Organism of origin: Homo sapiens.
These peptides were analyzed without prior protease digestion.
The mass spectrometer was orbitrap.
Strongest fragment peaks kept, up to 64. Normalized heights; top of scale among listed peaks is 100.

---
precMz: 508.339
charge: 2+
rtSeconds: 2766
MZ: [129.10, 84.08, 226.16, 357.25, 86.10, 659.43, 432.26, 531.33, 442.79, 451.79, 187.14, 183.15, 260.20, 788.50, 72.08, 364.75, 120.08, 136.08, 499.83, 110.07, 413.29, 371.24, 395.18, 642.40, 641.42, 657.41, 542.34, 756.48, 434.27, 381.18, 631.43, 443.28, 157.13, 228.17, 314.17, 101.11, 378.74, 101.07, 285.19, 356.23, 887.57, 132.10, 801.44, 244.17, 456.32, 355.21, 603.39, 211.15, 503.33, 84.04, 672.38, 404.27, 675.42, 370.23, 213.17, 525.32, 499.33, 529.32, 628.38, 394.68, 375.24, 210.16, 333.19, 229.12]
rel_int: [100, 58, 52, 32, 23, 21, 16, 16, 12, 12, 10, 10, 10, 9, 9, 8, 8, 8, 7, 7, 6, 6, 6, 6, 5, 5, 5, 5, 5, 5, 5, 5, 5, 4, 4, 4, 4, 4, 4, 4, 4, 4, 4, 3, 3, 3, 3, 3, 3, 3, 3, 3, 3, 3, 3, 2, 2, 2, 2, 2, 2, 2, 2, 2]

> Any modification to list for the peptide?
None to report.

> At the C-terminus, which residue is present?
L/I, that is, leucine or isoleucine.

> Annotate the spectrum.
72.08  Imm-V
84.08  Imm-K-NH3
86.10  Imm-L/I
101.11  a1
120.08  Imm-F
132.10  y1
210.16  b2-H2O
211.15  b2-NH3
228.17  b2
260.20  y2
285.19  b3
333.19  int(GKF)
357.25  y3
370.23  b7-NH3++
375.24  int(KFV)
378.74  b7++
413.29  b4
432.26  int(VGKF)
434.27  b8-NH3++
442.79  b8++
456.32  y4
499.83  p-NH3++
542.34  b5-H2O
603.39  y5
631.43  a6
641.42  b6-H2O
642.40  b6-NH3
659.43  b6
756.48  b7
788.50  y7
887.57  y8

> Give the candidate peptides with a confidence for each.
1) KVGKFVPKI | 99%

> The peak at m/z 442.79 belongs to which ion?
At m/z 442.79 the ion is b8++, which denotes the first 8 residues (KVGKFVPK), charge 2+.

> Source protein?
Protein FAM83H (FAM83H, Q6ZRV2), residues 1163 to 1171.